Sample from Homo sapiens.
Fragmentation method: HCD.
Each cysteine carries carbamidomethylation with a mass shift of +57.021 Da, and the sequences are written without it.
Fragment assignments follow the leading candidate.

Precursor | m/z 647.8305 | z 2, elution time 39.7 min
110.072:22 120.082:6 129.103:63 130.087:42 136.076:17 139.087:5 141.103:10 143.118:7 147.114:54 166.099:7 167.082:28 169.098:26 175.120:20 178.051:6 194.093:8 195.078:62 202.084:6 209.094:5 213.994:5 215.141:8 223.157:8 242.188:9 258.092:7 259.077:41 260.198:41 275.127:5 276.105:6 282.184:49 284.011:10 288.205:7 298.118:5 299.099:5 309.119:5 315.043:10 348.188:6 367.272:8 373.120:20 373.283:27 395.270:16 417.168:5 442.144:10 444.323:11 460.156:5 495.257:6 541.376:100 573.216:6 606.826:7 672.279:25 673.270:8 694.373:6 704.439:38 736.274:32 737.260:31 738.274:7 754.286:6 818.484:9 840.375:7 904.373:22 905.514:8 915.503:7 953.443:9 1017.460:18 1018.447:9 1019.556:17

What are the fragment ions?
y1-H2O 129.103, y1-NH3 130.087, Imm-Y 136.076, internal-PA-CO 141.103, y1 147.114, internal-PA 169.098, internal-NS 202.084, y2-H2O 242.188, b2-H2O 258.092, b2-NH3 259.077, y2 260.198, b2 276.105, internal-PAL 282.184, b3-NH3 373.120, y3 373.283, internal-PALL 395.270, y4 444.323, b4-NH3 460.156, y5 541.376, b5-H2O 573.216, y6 704.439, b6-H2O 736.274, b6-NH3 737.260, b6 754.286, y7 818.484, b8-H2O 904.373, y8 905.514, b9-H2O 1017.460, b9-NH3 1018.447, y9 1019.556

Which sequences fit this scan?
QM[Oxidation]NSNYPALLK (0.99)

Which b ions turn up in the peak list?
b2 and b6.

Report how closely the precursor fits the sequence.
m/z (calc) = 647.8266; error = +6.0 ppm.

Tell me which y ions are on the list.
y1, y2, y3, y4, y5, y6, y7, y8 and y9.